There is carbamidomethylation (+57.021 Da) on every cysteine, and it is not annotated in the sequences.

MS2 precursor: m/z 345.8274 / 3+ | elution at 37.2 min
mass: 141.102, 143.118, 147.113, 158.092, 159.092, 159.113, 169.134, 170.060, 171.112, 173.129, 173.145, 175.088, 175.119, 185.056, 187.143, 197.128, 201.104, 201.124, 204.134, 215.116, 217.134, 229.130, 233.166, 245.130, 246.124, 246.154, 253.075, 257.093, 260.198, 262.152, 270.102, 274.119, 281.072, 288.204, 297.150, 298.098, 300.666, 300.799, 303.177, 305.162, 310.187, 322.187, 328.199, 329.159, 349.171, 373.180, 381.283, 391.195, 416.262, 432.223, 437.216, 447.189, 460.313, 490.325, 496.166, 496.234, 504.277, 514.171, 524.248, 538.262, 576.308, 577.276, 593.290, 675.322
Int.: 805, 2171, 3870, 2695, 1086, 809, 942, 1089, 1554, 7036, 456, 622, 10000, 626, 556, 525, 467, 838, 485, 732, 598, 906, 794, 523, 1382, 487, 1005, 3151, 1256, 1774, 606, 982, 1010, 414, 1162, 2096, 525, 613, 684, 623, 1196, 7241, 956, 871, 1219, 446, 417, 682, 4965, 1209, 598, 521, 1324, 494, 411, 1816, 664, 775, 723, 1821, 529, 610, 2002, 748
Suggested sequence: SLCHTDFR
Confidence in the match: very strong
Alternatives: none found
Modifications: only the fixed ones; Chemical formula: C43H66N14O14S; Precursor error: +0.0 ppm; Intensity explained: 37%; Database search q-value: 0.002; Observed mass: 1034.460 Da; Peptide ends: one end was not made by the enzyme
Explained peaks: 175.119: y1, 322.187: y2, 437.216: y3, 538.262: y4, 675.322: y5, 201.124: b2, 158.092: y1-NH3, 305.162: y2-NH3, 329.159: y5-H2O^2, 173.129: a2, 514.171: internal-CHTD

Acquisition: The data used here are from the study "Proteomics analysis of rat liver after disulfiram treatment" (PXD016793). The biological source of the sample is Rattus norvegicus. The sample: strain: Sprague-Dawley; material: liver; treatment: disulfiram; dose: 100 mg/kg body weight; medium: standard diet; time: 12 weeks. Protein digestion was performed with trypsin. Instrument = Q Exactive; fragmentation = HCD.